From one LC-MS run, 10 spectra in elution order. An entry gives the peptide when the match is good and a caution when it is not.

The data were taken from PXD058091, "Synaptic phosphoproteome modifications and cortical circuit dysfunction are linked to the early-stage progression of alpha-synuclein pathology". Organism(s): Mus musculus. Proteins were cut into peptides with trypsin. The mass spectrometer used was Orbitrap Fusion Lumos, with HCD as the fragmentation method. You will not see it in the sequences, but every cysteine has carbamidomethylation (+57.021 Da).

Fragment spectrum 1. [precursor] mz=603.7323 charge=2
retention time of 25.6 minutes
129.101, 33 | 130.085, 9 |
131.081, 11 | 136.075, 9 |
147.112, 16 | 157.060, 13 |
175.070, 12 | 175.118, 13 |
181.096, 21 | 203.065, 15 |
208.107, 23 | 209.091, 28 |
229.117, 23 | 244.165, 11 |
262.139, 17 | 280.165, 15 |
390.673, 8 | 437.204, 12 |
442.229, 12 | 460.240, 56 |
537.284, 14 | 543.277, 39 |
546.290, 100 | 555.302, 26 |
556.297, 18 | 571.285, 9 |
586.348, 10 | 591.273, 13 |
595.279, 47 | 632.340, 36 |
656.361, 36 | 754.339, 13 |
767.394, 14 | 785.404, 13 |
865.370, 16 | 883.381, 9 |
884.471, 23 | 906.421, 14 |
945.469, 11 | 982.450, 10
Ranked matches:
1. SDSDYDLS(ph)PK (confidence 0.70)
2. SDS(ph)DYDLSPK (confidence 0.20)
Too few site-determining ions to place the modification firmly.
Fragment assignments (first sequence):
129.101 y1-H2O
130.085 y1-NH3
136.075 Y immonium
147.112 y1
175.070 a2
203.065 b2
244.165 y2
906.421 y8-H3PO4

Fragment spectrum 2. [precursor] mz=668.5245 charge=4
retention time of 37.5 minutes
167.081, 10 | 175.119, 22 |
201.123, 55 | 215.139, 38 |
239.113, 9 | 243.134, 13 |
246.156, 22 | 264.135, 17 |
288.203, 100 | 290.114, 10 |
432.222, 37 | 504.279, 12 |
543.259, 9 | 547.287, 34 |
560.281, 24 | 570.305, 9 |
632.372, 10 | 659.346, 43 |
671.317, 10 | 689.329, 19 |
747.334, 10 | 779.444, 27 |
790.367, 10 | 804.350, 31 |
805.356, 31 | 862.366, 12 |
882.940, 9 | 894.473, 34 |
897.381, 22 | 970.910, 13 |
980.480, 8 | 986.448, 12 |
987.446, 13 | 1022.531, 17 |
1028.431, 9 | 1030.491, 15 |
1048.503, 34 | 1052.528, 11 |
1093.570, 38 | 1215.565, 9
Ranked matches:
1. DIGSENDFADDEHSTFEDNDSRR (confidence 0.60)
Fragment assignments:
175.119 y1
201.123 a2
804.350 y13²⁺
897.381 y15²⁺
970.910 y16²⁺
1028.431 y17²⁺

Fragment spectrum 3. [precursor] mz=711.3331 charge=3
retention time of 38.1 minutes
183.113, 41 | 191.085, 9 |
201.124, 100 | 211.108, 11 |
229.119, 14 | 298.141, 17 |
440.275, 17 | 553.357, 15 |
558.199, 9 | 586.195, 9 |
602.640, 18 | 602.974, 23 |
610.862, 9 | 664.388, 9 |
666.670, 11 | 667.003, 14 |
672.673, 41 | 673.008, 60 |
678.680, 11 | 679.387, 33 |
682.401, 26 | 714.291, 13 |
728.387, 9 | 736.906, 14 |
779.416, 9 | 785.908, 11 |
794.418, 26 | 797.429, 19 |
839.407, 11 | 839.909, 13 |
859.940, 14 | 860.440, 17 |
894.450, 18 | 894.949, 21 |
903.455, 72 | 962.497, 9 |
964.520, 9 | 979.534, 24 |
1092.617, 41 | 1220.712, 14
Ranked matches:
1. EVSMDDHKLS(ph)LDELHRK (confidence 0.99)
Formula: C86H143N26O33PS
Precursor mass error: +0.3 ppm
Matched intensity: 60%
Bonds covered: 6 of 16
Stretches of unproven order: E1-V2, S3-D6, H7-L11, H15-K17
Fragment assignments:
201.124 a2
211.108 b2-H2O
229.119 b2
298.141 b3-H2O
440.275 y3
553.357 y4
610.862 y10-H3PO4²⁺
664.388 y5-H2O
678.680 precursor-H3PO4³⁺
679.387 y11-H3PO4²⁺
682.401 y5
728.387 y11²⁺
736.906 y12-H3PO4²⁺
779.416 y6-H2O
794.418 y13-H3PO4²⁺
797.429 y6
859.940 y14-H3PO4²⁺
860.440 y14-H3PO4²⁺ isotope
903.455 y15-H3PO4²⁺
979.534 y8-H3PO4
1092.617 y9-H3PO4
1220.712 y10-H3PO4

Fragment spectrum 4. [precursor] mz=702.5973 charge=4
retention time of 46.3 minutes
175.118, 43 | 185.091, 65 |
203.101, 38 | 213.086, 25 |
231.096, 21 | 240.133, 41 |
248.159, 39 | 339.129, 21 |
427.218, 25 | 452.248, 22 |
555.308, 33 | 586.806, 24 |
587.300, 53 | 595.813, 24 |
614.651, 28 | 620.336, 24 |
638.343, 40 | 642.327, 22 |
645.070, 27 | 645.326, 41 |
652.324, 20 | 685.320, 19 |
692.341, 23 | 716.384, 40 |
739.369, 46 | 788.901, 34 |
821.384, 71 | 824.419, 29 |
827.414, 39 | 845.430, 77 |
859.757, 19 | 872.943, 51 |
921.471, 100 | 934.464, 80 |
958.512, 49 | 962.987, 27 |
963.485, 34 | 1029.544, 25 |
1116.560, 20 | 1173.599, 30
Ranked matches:
1. ETPSIEKT(ph)PPAVATDQKLEESEVTK (confidence 0.85)
2. ETPS(ph)IEKTPPAVATDQKLEESEVTK (confidence 0.10)
Too few site-determining ions to place the modification firmly.
Formula: C117H196N29O48P
Precursor mass error: +2.7 ppm
Matched intensity: 66%
Bonds covered: 11 of 24
Stretches of unproven order: E1-T2, P3-T8, A13-D15, Q16-K17, E20-V23, T24-K25
Fragment assignments (first sequence):
185.091 PS internal
203.101 a2
213.086 b2-H2O
231.096 b2
248.159 y2
427.218 PSIE internal
555.308 PSIEK internal
586.806 y10-H2O²⁺
587.300 y10-NH3²⁺
595.813 y10²⁺
614.651 y17³⁺
645.070 y23⁴⁺
645.326 y23⁴⁺ isotope
692.341 y6
739.369 y13²⁺
788.901 y14²⁺
821.384 y7
824.419 y15²⁺
859.757 y23³⁺
872.943 y16²⁺
921.471 y17²⁺
934.464 y8
962.987 y18-H3PO4²⁺
963.485 y18-H3PO4²⁺ isotope
1173.599 y10-NH3

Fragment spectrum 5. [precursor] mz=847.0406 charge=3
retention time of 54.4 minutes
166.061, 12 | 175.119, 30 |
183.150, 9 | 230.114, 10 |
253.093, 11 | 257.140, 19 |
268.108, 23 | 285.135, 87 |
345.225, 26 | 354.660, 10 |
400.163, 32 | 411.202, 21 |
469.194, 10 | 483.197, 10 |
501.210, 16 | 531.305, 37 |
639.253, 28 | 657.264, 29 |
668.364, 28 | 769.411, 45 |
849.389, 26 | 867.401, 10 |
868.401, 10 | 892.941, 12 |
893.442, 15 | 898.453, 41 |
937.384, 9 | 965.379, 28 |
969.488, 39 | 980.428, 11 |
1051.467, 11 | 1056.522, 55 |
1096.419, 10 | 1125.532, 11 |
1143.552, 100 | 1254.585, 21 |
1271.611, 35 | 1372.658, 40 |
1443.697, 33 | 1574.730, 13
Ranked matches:
1. FHDTSS(ph)PLMATQSSAETHWAVR (confidence 0.75)
2. FHDTS(ph)SPLMATQSSAETHWAVR (confidence 0.25)
Too few site-determining ions to place the modification firmly.
Fragment assignments (first sequence):
175.119 y1
230.114 TQ internal
253.093 HD internal
257.140 a2
285.135 b2
345.225 y3
400.163 b3
483.197 b8²⁺
501.210 b4
531.305 y4
657.264 b6-H3PO4
668.364 y5
769.411 y6
867.401 b8-H3PO4
868.401 b8-H3PO4 isotope
892.941 y16²⁺
893.442 y16²⁺ isotope
898.453 y7
937.384 a8
965.379 b8
969.488 y8
1056.522 y9
1096.419 b9
1143.552 y10
1254.585 y11-NH3
1271.611 y11
1372.658 y12
1443.697 y13
1574.730 y14

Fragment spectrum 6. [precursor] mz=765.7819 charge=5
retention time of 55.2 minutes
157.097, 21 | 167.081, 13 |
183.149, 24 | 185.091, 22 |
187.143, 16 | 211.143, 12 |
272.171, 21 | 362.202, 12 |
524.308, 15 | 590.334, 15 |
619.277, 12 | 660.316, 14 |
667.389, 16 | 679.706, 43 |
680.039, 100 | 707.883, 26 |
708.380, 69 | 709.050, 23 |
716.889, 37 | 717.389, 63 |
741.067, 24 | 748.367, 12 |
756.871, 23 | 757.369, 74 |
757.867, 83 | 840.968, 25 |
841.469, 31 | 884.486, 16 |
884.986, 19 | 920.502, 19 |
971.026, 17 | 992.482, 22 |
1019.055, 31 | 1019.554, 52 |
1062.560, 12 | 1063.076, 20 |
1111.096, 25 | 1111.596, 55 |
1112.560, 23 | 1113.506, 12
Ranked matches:
1. IAKT(ph)PS(ph)PPEEPSPLPSPTASPNHTLAPASPAPVRPR (confidence 0.80)
2. IAKT(ph)PSPPEEPS(ph)PLPSPTASPNHTLAPASPAPVRPR (confidence 0.05)
Too few site-determining ions to place the modification firmly.
Fragment assignments (first sequence):
272.171 y2
524.308 y10²⁺
660.316 b6-H3PO4
679.706 y20³⁺
680.039 y20³⁺ isotope
741.067 y22³⁺
757.369 b7-H3PO4
840.968 y16²⁺
841.469 y16²⁺ isotope
884.486 y17²⁺
884.986 y17²⁺ isotope
1019.055 y20²⁺
1019.554 y20²⁺ isotope
1062.560 y21²⁺
1111.096 y22²⁺
1111.596 y22²⁺ isotope

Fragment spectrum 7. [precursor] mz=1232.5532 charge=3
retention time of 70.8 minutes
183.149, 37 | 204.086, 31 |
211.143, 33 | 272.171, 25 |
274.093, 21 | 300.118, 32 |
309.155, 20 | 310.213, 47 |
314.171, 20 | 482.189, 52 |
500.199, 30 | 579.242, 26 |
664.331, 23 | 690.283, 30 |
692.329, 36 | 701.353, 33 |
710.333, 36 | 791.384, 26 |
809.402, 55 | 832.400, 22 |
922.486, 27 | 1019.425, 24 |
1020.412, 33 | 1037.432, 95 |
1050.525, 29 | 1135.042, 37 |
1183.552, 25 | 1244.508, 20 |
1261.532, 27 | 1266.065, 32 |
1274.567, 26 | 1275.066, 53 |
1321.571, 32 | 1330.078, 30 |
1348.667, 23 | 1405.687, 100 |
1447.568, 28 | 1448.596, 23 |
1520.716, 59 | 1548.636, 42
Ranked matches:
1. EATDT(ph)PIVIQPASATETTQLTADSHPSYHTDGFN (confidence 0.75)
2. EAT(ph)DTPIVIQPASATETTQLTADSHPSYHTDGFN (confidence 0.10)
Too few site-determining ions to place the modification firmly.
Fragment assignments (first sequence):
183.149 PI-CO internal
211.143 PI internal
310.213 PIV internal
500.199 b5-H3PO4
579.242 y10-NH3²⁺
690.283 y6
710.333 b7-H3PO4
809.402 b8-H3PO4
922.486 b9-H3PO4
1019.425 y9-H2O
1020.412 y9-NH3
1037.432 y9
1244.508 y11-NH3
1261.532 y11
1266.065 y24-NH3²⁺
1274.567 y24²⁺
1275.066 y24²⁺ isotope
1330.078 y25-NH3²⁺
1548.636 y14

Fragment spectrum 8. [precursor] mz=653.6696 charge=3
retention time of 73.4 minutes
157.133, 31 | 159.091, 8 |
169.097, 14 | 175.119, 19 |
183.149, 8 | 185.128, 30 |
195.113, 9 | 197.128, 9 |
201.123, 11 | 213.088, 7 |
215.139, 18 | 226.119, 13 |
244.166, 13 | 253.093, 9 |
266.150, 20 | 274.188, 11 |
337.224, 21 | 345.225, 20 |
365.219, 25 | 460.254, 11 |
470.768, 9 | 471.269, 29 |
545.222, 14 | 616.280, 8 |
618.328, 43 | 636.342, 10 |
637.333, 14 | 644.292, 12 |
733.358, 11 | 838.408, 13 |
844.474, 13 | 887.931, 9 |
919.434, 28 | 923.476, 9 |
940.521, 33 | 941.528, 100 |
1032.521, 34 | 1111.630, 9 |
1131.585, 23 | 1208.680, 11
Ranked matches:
1. IAVGSDADVVIWDPDKMK (confidence 0.90)
Formula: C87H139N21O28S
Precursor mass error: +2.6 ppm
Matched intensity: 32%
Bonds covered: 7 of 17
Stretches of unproven order: I1-A2, G4-V9, P14-K18
Fragment assignments:
157.133 a2
159.091 W immonium
185.128 b2
195.113 y3-NH3²⁺
618.328 y5
733.358 y6
838.408 y15²⁺
887.931 y16²⁺
919.434 y7
1032.521 y8
1131.585 y9

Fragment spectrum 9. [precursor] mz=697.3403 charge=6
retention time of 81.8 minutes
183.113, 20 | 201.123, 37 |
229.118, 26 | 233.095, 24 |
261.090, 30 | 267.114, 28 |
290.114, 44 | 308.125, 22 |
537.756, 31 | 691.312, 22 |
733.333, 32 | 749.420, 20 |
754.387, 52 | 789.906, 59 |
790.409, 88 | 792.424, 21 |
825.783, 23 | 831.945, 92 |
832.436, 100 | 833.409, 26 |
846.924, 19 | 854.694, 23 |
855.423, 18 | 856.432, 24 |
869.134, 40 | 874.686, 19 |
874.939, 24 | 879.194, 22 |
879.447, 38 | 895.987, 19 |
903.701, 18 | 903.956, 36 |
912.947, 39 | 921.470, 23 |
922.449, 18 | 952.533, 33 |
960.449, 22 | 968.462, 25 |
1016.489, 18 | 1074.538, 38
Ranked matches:
1. GSYMEVEDNRS(ph)QVETEDLILKPGVVHVIDIDRGEEK (confidence 0.30)
2. GSYMEVEDNRSQVET(ph)EDLILKPGVVHVIDIDRGEEK (confidence 0.15)
3. GS(ph)YMEVEDNRSQVETEDLILKPGVVHVIDIDRGEEK (confidence 0.10)
Too few site-determining ions to place the modification firmly.
Fragment assignments (first sequence):
290.114 b3-H2O
308.125 b3
733.333 y6
825.783 y22³⁺
831.945 y15²⁺
895.987 y16²⁺
952.533 y17²⁺
1074.538 y9

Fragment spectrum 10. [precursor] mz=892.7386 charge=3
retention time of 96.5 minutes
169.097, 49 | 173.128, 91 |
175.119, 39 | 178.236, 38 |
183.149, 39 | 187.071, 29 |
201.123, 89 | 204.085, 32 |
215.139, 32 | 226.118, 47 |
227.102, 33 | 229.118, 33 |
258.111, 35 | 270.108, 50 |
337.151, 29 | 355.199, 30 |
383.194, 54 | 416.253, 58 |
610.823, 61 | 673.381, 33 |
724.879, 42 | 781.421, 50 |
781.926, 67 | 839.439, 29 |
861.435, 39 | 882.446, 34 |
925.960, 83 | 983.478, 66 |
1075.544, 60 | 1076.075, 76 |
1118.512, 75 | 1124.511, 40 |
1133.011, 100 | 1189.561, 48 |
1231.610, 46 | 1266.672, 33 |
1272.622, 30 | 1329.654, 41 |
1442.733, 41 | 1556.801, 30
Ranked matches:
1. SLLDS(ph)DDSSDLLDFALSASRPESR (confidence 0.90)
Formula: C108H175N30O47P
Precursor mass error: -0.9 ppm
Matched intensity: 40%
Bonds covered: 8 of 23
Stretches of unproven order: S1-L2, L3-D6, S9-D10, L12-D13, F14-S23
Fragment assignments:
173.128 a2
175.119 y1
201.123 b2
610.823 y11²⁺
724.879 y13²⁺
781.421 y14²⁺
781.926 y14²⁺ isotope
882.446 y16²⁺
925.960 y17²⁺
983.478 y18²⁺
1133.011 y21-H3PO4²⁺
1189.561 y22-H3PO4²⁺